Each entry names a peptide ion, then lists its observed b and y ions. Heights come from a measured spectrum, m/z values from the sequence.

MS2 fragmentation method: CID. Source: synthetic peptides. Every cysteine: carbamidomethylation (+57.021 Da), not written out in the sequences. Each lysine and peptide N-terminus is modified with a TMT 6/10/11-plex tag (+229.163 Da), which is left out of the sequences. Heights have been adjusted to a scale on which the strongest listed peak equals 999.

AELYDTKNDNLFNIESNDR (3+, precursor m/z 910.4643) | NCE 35
301.207 30 b1
430.250 100 b2
491.221 130 y4
543.334 80 b3
620.263 60 y5
640.369 50 b7²⁺
697.390 90 b8²⁺
706.397 100 b4
733.348 70 y6
754.904 689 b9²⁺
811.925 200 b10²⁺
821.424 729 b5
847.390 90 y7
868.467 150 b11²⁺
922.472 20 b6
942.001 140 b12²⁺
954.984 999 y14²⁺
994.459 130 y8
999.023 260 b13²⁺
1012.498 50 y15²⁺
1055.565 140 b14²⁺
1094.029 90 y16²⁺
1107.543 60 y9
1120.086 260 b15²⁺
1150.571 140 y17²⁺
1163.602 40 b16²⁺
1215.093 70 y18²⁺
1220.623 30 b17²⁺
1221.586 519 y10
1278.137 599 b18²⁺
1279.730 170 b7
1336.613 40 y11
1450.656 50 y12
1508.800 20 b9
1735.927 10 b11

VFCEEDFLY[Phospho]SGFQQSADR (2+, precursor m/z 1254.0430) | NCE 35
361.183 10 y3
448.215 50 y4
476.307 80 b2
576.274 40 y5
619.746 20 y10²⁺
636.338 80 b3
676.288 10 y11²⁺
704.332 70 y6
749.822 30 y12²⁺
765.380 200 b4
851.401 60 y7
871.857 50 y14²⁺
894.423 230 b5
908.422 150 y8
936.378 30 y15²⁺
995.454 270 y9
1009.450 999 b6
1016.393 70 y16²⁺
1089.927 80 y17²⁺
1156.518 360 b7
1238.484 180 y10
1269.602 210 b8
1351.568 160 y11
1498.636 599 y12
1512.632 170 b9
1599.664 40 b10
1613.663 130 y13
1656.685 40 b11
1742.706 40 y14
1803.754 70 b12
1871.748 20 y15
1931.812 50 b13

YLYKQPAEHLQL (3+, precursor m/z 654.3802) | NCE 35
260.160 44 y2
373.245 22 y3
510.303 67 y4
513.823 44 b4²⁺
577.852 378 b5²⁺
626.379 22 b6²⁺
639.346 44 y5
661.897 111 b7²⁺
726.419 555 b8²⁺
794.948 999 b9²⁺
807.436 44 y7
851.490 733 b10²⁺

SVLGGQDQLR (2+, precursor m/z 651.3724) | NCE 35
288.203 20 y2
317.202 110 b1
416.262 739 y3
443.741 20 y8²⁺
529.355 250 b3
531.289 20 y4
586.376 100 b4
643.398 70 b5
716.369 40 y6
771.456 100 b6
773.390 290 y7
886.474 999 y8
985.543 120 y9
1014.542 150 b8
1127.626 110 b9

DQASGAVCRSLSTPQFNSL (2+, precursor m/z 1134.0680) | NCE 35
345.197 190 b1
473.256 100 b2
480.245 10 y4
544.293 140 b3
587.795 40 b9²⁺
631.325 140 b4
687.854 110 b11²⁺
688.346 250 b5
705.357 589 y6
731.370 90 b12²⁺
759.383 290 b6
781.893 210 b13²⁺
790.398 20 y14²⁺
806.404 130 y7
830.420 100 b14²⁺
858.452 260 b7
862.425 10 y16²⁺
893.436 40 y8
894.449 739 b15²⁺
967.983 579 b16²⁺
1018.482 60 b8
1025.005 999 b17²⁺
1068.521 619 b18²⁺
1093.552 70 y10
1174.584 120 b9
1249.654 70 y11
1261.616 70 b10
1374.700 320 b11
1409.684 210 y12
1461.732 230 b12
1508.753 130 y13
1562.779 699 b13
1579.790 50 y14
1636.811 150 y15
1723.843 180 y16
1787.891 30 b15
1794.880 60 y17
1922.939 220 y18

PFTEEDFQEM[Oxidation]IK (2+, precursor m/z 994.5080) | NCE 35
376.276 270 y1
474.291 120 b2
489.360 100 y2
575.339 90 b3
636.395 80 y3
704.382 220 b4
765.438 70 y4
831.400 20 y11²⁺
833.424 220 b5
893.496 40 y5
948.451 999 b6
1040.565 370 y6
1095.520 150 b7
1155.592 110 y7
1223.578 170 b8
1284.634 90 y8
1352.621 280 b9
1413.677 50 y9
1499.656 60 b10
1514.725 60 y10
1612.740 100 b11
1661.793 10 y11

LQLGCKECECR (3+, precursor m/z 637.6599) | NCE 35
335.150 330 y2
343.254 90 b1
471.313 110 b2
555.765 20 y6²⁺
579.857 100 b6²⁺
584.397 80 b3
624.223 130 y4
641.418 20 b4
644.378 170 b7²⁺
664.291 100 y8²⁺
720.833 100 y9²⁺
724.394 140 b8²⁺
753.265 20 y5
784.863 210 y10²⁺
788.915 999 b9²⁺
801.449 30 b5
868.930 180 b10²⁺

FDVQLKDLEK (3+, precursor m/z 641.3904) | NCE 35
376.276 190 y1
377.239 80 b1
492.266 559 b2
505.318 110 y2
545.847 130 y5²⁺
591.334 80 b3
595.371 270 b6²⁺
602.389 150 y6²⁺
618.402 549 y3
652.884 999 b7²⁺
666.419 80 y7²⁺
709.426 150 b8²⁺
715.953 559 y8²⁺
719.393 70 b4
733.429 140 y4
773.948 410 b9²⁺
832.477 50 b5
1189.734 10 b6
1304.761 10 b7

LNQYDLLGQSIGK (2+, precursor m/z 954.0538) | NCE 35
343.254 70 b1
376.276 70 y1
433.297 260 y2
457.297 80 b2
546.381 100 y3
585.356 150 b3
633.413 240 y4
748.419 130 b4
761.472 70 y5
818.493 559 y6
863.446 999 b5
931.577 250 y7
976.530 260 b6
1044.661 719 y8
1089.614 390 b7
1146.636 100 b8
1159.688 180 y9
1274.694 160 b9
1322.752 130 y10
1361.726 90 b10
1450.810 50 y11
1474.810 80 b11
1531.832 70 b12
1564.853 150 y12

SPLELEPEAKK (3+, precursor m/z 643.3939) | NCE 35
317.202 120 b1
367.270 20 y2²⁺
376.276 90 y1
402.789 200 y3²⁺
515.837 999 y5²⁺
527.339 30 b3
580.358 60 y6²⁺
636.900 80 y7²⁺
656.382 140 b4
733.534 30 y2
757.963 20 y9²⁺
769.466 80 b5
776.953 80 b10²⁺
804.571 30 y3
806.490 350 y10²⁺
898.508 360 b6
933.613 10 y4
1030.666 140 y5
1124.604 40 b8
1159.709 20 y6

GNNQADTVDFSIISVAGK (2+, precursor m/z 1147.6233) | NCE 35
376.276 60 y1
401.235 30 b2
433.297 190 y2
504.334 260 y3
515.278 90 b3
603.403 110 y4
643.336 190 b4
682.903 10 y11²⁺
690.435 380 y5
714.373 140 b5
803.519 260 y6
829.400 999 b6
916.603 120 y7
930.448 180 b7
1003.635 200 y8
1004.531 50 y17²⁺
1029.516 300 b8
1150.703 90 y9
1265.730 290 y10
1291.612 150 b10
1364.799 100 y11
1378.644 90 b11
1465.846 559 y12
1491.728 130 b12
1580.873 110 y13
1604.812 190 b13
1651.910 80 y14
1691.844 60 b14
1779.969 20 y15
1790.912 40 b15
1861.949 80 b16
1894.012 20 y16
1918.971 30 b17

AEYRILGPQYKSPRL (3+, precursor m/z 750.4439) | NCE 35
301.207 100 b1
375.211 100 b4²⁺
430.250 300 b2
431.753 50 b5²⁺
593.313 50 b3
609.364 100 y8²⁺
629.361 150 b9²⁺
637.875 100 y9²⁺
694.417 200 y10²⁺
710.893 50 b10²⁺
829.546 50 y5
889.522 100 b11²⁺
910.541 999 y13²⁺
933.038 100 b12²⁺
975.062 50 y14²⁺
975.582 150 b6
981.564 150 b13²⁺
992.609 50 y6
1274.742 100 y9

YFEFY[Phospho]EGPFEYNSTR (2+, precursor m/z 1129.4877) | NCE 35
363.199 40 y3
393.234 190 b1
458.712 30 y7²⁺
477.242 90 y4
540.302 230 b2
640.305 350 y5
669.345 519 b3
721.785 30 y11²⁺
769.348 230 y6
795.319 40 y12²⁺
816.413 350 b4
859.840 110 y13²⁺
916.416 70 y7
933.375 70 y14²⁺
1013.469 390 y8
1059.443 350 b5
1070.490 999 y9
1188.485 579 b6
1199.533 200 y10
1245.507 240 b7
1342.559 50 b8
1442.562 190 y11
1489.628 160 b9
1589.631 250 y12
1618.670 310 b10
1718.673 10 y13
1781.734 60 b11
1865.742 190 y14
1895.777 60 b12
1982.809 20 b13

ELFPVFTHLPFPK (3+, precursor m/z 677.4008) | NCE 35
376.276 10 y1
415.771 20 y5²⁺
473.328 190 y2
484.300 10 y6²⁺
600.834 270 b8²⁺
619.365 20 b3
620.397 30 y3
657.376 509 b9²⁺
657.892 779 y9²⁺
705.903 10 b10²⁺
716.418 30 b4
717.450 999 y4
779.437 60 b11²⁺
815.486 40 b5
830.534 70 y5
962.555 40 b6
1063.603 110 b7